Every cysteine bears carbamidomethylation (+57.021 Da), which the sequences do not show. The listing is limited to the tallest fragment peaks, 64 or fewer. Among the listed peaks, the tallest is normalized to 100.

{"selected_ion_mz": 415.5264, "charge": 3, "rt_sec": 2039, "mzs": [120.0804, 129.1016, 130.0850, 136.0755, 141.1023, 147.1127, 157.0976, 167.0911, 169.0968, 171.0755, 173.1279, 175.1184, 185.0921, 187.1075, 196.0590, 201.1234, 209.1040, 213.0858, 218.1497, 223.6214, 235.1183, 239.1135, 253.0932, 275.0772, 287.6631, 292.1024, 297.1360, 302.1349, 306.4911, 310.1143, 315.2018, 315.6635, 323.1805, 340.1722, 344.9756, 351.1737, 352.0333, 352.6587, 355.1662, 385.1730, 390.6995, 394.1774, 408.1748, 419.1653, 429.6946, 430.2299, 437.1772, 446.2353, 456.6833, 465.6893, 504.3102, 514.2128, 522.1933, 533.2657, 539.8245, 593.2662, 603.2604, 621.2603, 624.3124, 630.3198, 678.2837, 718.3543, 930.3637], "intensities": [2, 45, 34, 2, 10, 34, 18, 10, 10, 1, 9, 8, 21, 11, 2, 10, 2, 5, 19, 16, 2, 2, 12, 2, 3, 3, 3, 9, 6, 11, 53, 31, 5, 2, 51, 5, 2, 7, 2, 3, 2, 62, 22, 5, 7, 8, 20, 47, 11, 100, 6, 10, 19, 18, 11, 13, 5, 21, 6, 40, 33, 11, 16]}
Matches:
1) [-17.0265]-QDTHGVGHDPAK [99%]
Chemical formula: C52H77N17O19
Calculated monoisotopic mass: 1243.5582 Da
Precursor mass error: -0.6 ppm
Share of listed intensity explained: 57%
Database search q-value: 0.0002
Organism: Homo sapiens
Peak identities:
465.6893	b9^2
315.2018	y3
129.1016	y1-18
147.1127	y1
130.0850	y1-17
678.2837	b7
408.1748	b8^2
621.2603	b6
185.0921	int. DP-28
218.1497	y2
522.1933	b5
157.0976	int. GV
930.3637	b9
593.2662	a6
253.0932	int. HD
456.6833	b9-18^2
310.1143	int. GHD
141.1023	int. PA-28
169.0968	int. PA
201.1234	y2-17
514.2128	b10^2
430.2299	y4
624.3124	y6
306.4911	y9^3
213.0858	int. DP
239.1135	int. TH
340.1722	y10^3
390.6995	y8^2

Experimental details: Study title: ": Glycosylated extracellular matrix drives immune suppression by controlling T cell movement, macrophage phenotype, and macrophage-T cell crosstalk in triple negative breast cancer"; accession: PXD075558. The analysed material came from Homo sapiens. Cleavage enzyme: trypsin. Note that the instrument was Q Exactive.